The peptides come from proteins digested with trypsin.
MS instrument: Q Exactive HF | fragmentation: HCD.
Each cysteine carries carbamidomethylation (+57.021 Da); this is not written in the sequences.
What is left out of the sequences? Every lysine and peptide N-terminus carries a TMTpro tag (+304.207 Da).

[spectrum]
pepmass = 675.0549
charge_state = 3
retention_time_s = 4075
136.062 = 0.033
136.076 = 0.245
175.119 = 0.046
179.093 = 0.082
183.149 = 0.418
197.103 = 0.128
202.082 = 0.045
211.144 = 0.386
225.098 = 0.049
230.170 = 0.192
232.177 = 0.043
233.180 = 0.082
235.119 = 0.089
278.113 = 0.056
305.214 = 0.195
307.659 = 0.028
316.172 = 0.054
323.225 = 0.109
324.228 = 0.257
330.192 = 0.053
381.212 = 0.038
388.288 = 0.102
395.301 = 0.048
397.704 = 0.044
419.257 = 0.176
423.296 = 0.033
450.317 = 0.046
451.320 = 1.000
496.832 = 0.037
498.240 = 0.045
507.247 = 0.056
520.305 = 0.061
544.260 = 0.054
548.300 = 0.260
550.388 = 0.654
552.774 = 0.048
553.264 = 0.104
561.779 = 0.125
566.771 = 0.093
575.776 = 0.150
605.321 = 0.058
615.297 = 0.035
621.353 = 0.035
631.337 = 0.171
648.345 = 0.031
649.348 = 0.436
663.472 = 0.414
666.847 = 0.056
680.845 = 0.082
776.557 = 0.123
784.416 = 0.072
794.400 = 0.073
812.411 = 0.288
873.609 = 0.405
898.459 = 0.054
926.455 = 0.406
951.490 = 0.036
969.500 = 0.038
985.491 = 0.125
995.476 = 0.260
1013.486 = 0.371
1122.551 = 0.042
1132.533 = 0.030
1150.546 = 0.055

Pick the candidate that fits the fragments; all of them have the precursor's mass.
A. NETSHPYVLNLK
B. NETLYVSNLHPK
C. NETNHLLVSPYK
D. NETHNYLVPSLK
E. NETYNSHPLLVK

E. Counting the matched b and y ions gives 4 for A, 4 for B, 4 for C, 4 for D and 14 for E.

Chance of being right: 99%
Marked peaks: y1 at 451.32, y2 at 550.39, y3 at 663.47, y4 at 776.56, y5 at 873.61, b1 at 419.26, b2 at 548.30, b3 at 649.35, b4 at 812.41, b5 at 926.46, b6 at 1013.49, b7 at 1150.55, b7++ at 575.78, b9++ at 680.85, b3-H2O at 631.34, b4-H2O at 794.40, b6-H2O at 995.48, b7-H2O at 1132.53, b7-H2O++ at 566.77, b8-H2O++ at 615.30, a2 at 520.31, a3 at 621.35, a4 at 784.42, a5 at 898.46, a6 at 985.49, a7 at 1122.55, internal PL-CO at 183.15, internal SH-CO at 197.10, internal NS at 202.08, internal PL at 211.14, internal SH at 225.10, internal HP at 235.12, internal YN at 278.11, internal PLL at 324.23, internal PLLV at 423.30, immonium Y at 136.08, whole tag at 305.21